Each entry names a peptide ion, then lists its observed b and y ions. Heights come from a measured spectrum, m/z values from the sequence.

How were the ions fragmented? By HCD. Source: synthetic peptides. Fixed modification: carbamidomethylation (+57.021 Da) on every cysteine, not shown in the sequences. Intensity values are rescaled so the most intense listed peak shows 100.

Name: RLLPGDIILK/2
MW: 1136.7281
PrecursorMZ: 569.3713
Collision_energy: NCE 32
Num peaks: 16
147.113 36 y_1
260.197 48 y_2
270.192 1 b_2
326.692 3 b_6²⁺
373.281 8 y_3
383.235 2 b_7²⁺
383.277 9 b_3
439.777 3 b_8²⁺
486.365 13 y_4
537.351 1 b_5
652.378 100 b_6
755.466 5 y_7
765.462 98 b_7
868.550 1 y_8
878.546 88 b_8
991.630 32 b_9

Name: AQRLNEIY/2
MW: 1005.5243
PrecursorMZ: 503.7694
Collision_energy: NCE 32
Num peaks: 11
182.081 29 y_1
200.103 2 b_2
292.169 3 b_5²⁺
295.165 4 y_2
356.204 5 b_3
356.690 10 b_6²⁺
469.288 3 b_4
583.331 14 b_5
712.374 100 b_6
807.436 2 y_6
825.458 15 b_7

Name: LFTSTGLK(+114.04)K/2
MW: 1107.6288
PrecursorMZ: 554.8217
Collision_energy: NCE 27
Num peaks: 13
147.113 4 y_1
261.160 33 b_2
362.207 8 b_3
389.251 7 y_2
424.745 7 y_7²⁺
498.280 7 y_8²⁺
502.335 3 y_3
559.356 17 y_4
660.404 19 y_5
747.436 31 y_6
848.484 100 y_7
962.531 2 b_8
995.552 12 y_8

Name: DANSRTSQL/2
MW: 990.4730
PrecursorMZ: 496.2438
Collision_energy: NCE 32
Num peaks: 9
132.102 38 y_1
187.071 48 b_2
544.247 19 b_5
604.341 13 y_5
645.295 13 b_6
691.373 54 y_6
732.327 38 b_7
805.416 100 y_7
860.386 75 b_8

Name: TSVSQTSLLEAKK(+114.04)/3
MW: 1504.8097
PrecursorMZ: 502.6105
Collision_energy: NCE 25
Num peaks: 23
189.087 39 b_2
261.156 12 y_1
288.155 6 b_3
351.711 22 y_5²⁺
375.187 4 b_4
389.251 17 y_2
408.253 5 y_6²⁺
451.769 2 y_7²⁺
460.288 45 y_3
503.246 9 b_5
566.322 8 y_9²⁺
589.330 100 y_4
604.294 5 b_6
609.838 30 y_10²⁺
659.372 27 y_11²⁺
691.326 10 b_7
702.414 80 y_5
702.888 8 y_12²⁺
804.410 11 b_8
815.499 22 y_6
902.531 16 y_7
917.494 6 b_9
1003.578 14 y_8

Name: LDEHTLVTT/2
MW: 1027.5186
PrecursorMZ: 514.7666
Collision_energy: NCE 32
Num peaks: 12
120.066 100 y_1
221.113 77 y_2
229.118 11 b_2
298.637 3 b_5²⁺
355.179 3 b_6²⁺
455.237 6 b_8²⁺
495.220 13 b_4
534.313 4 y_5
596.267 68 b_5
709.352 72 b_6
808.420 62 b_7
909.468 10 b_8

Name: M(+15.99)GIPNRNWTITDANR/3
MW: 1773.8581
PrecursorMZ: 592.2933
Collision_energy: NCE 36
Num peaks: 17
175.119 23 y_1
205.064 20 b_2
289.162 1 y_2
318.148 29 b_3
343.176 2 b_6²⁺
360.199 36 y_3
475.226 8 y_4
576.274 23 y_5
680.839 5 y_11²⁺
685.345 1 b_6
689.358 18 y_6
729.366 100 y_12²⁺
785.908 4 y_13²⁺
790.405 13 y_7
814.419 7 y_14²⁺
976.485 4 y_8
1090.528 4 y_9

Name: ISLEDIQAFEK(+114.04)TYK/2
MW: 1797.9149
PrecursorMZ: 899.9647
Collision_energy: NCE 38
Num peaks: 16
147.113 19 y_1
201.123 100 b_2
310.176 16 y_2
314.207 4 b_3
411.224 34 y_3
443.250 11 b_4
558.277 22 b_5
653.362 64 y_4
671.361 3 b_6
782.404 36 y_5
929.473 47 y_6
1000.510 60 y_7
1128.568 31 y_8
1241.652 14 y_9
1356.679 15 y_10
1485.722 8 y_11

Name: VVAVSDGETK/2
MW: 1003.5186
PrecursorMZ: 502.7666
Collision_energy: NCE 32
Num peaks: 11
147.113 1 y_1
199.144 40 b_2
248.160 10 y_2
270.181 16 b_3
377.203 1 y_3
434.225 14 y_4
549.251 6 y_5
636.284 33 y_6
735.352 20 y_7
806.389 100 y_8
905.457 9 y_9

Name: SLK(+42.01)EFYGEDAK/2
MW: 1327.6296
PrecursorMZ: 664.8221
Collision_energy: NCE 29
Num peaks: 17
147.113 10 y_1
201.123 20 b_2
218.150 26 y_2
333.177 13 y_3
371.229 46 b_3
462.219 4 y_4
500.271 12 b_4
519.241 41 y_5
564.764 58 y_9²⁺
621.306 6 y_10²⁺
647.340 6 b_5
682.304 42 y_6
810.403 1 b_6
829.373 80 y_7
958.415 100 y_8
1111.494 1 b_9
1128.521 70 y_9